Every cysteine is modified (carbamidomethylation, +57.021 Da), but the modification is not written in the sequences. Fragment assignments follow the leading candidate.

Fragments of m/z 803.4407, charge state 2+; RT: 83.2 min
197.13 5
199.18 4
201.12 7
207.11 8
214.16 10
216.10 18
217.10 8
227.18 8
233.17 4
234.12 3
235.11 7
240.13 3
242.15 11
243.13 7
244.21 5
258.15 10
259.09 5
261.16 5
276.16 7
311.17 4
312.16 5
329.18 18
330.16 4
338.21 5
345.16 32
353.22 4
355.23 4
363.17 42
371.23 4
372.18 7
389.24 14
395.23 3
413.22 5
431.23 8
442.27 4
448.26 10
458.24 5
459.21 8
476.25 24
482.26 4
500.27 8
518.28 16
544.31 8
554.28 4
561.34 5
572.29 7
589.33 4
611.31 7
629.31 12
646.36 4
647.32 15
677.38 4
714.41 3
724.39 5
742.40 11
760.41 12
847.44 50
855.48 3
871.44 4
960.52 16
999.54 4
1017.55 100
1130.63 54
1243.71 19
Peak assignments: 199.18 LL-CO internal; 201.12 IS internal; 207.11 a2; 214.16 QL-CO internal; 216.10 SQ internal; 217.10 b2-H2O; 227.18 LL internal; 235.11 b2; 242.15 QL internal; 243.13 LE internal; 258.15 y2-H2O; 259.09 EE internal; 276.16 y2; 311.17 SQL-H2O internal; 312.16 SLE-H2O internal; 329.18 SQL internal; 330.16 SLE internal; 345.16 b3-H2O; 355.23 QLL internal; 363.17 b3; 371.23 y3-H2O; 372.18 LEE internal; 389.24 y3; 442.27 SQLL internal; 448.26 a4; 458.24 b4-H2O; 459.21 SLEE internal; 476.25 b4; 500.27 y4-H2O; 518.28 y4; 561.34 a5; 589.33 b5; 629.31 y5-H2O; 646.36 b6; 647.32 y5; 677.38 y12-H2O++; 742.40 y6-H2O; 760.41 y6; 847.44 y7; 960.52 y8; 999.54 y9-H2O; 1017.55 y9; 1130.63 y10; 1243.71 y11
Candidate peptides:
#1 FSQLLGISLEELEK, probability 0.99
Theoretical neutral mass: 1604.8661 Da | Bonds covered: 11 of 13 | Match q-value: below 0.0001 | Precursor neutral mass: 1604.867 Da | Residues the ladder does not order: F1-S2, E13-K14

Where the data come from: Sample from Entamoeba histolytica HM-1:IMSS. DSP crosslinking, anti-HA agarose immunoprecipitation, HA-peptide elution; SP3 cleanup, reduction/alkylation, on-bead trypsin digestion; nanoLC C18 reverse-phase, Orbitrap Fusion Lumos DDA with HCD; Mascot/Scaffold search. Experimental condition: strain: HM-1:IMSS; material: trophozoites; genotype: HA-EhRacM overexpression; treatment: DSP crosslinking; medium: BIS medium; extract: anti-HA co-immunoprecipitation eluate. The digestion used trypsin. Acquisition instrument: Orbitrap Fusion Lumos.